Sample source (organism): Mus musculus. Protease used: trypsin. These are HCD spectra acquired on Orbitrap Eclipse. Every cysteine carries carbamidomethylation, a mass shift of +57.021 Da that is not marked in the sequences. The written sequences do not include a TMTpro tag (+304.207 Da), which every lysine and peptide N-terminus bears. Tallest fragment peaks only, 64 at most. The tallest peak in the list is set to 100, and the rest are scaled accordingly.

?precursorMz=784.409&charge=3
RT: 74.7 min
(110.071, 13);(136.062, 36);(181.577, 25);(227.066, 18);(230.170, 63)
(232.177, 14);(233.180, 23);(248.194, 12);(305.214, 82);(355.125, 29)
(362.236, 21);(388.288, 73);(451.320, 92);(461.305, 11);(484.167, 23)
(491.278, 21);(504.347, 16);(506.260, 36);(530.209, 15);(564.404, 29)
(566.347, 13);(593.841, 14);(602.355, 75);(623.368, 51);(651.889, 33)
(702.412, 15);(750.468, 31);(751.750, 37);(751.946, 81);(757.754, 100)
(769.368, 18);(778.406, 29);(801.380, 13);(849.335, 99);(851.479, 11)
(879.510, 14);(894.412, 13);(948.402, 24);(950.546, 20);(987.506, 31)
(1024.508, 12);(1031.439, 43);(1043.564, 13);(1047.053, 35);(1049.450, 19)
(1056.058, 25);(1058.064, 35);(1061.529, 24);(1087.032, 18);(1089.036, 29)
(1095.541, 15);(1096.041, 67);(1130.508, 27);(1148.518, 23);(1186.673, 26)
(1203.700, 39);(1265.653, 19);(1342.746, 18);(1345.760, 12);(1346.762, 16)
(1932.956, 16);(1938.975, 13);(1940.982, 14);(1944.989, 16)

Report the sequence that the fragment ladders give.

Neutral mass 2350.205 Da (precursor m/z 784.409, 3+).

y-ion series, C-terminus onward, starting at 19.018 (water plus a proton):
y1 451.320: +432.302 = K(+304.21)
y2 564.404: +113.084 = L/I
y? 750.468: +186.064 = a mass that would fit W, or A + D, or E + G
y? 879.510: +129.042 = E
y? 950.546: +71.036 = A
y? 1203.700: +253.154 = a mass that would fit P + R
Spacing between the final y ion and MH+: 1147.51 = a gap, not read here

Take a proton (1.007) as the start and read the b series from the N-terminus:
b1 362.236: +361.229 = G with the terminal +304.21
b2 491.278: +129.042 = E
b? 849.335: +358.057 = a gap, not read here
b? 948.402: +99.067 = V
b? 1049.450: +101.048 = T
b? 1148.518: +99.068 = V

From these steps alone: GE[358.057 Da]VTV[253.154 Da]AE[186.064 Da]LK. Leu and Ile weigh the same, so both are written L.

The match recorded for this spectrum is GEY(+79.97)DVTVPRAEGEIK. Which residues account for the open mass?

358.057 Da is Y(+79.97)D, whose residues add up to 358.057.
253.154 Da is PR, whose residues add up to 253.154.
186.064 Da is GE, whose residues add up to 186.064.
Calculated mass 2350.207 Da; observed 2350.205 Da.

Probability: 0.99
Matched peaks:
intact tag 305.214
b1 362.236
y1 451.320
b2 491.278
y2 564.404
y8-NH3(2+) 593.841
y8(2+) 602.355
y9(2+) 651.889
y10(2+) 702.412
y4 750.468
p-H3PO4(3+) 751.750
y11(2+) 751.946
p-H2O(3+) 778.406
b11(2+) 801.380
b4 849.335
y5 879.510
b13(2+) 894.412
b5 948.402
y6 950.546
b6-H2O 1031.439
b6 1049.450
b7-H2O 1130.508
b7 1148.518
y8-NH3 1186.673
y8 1203.700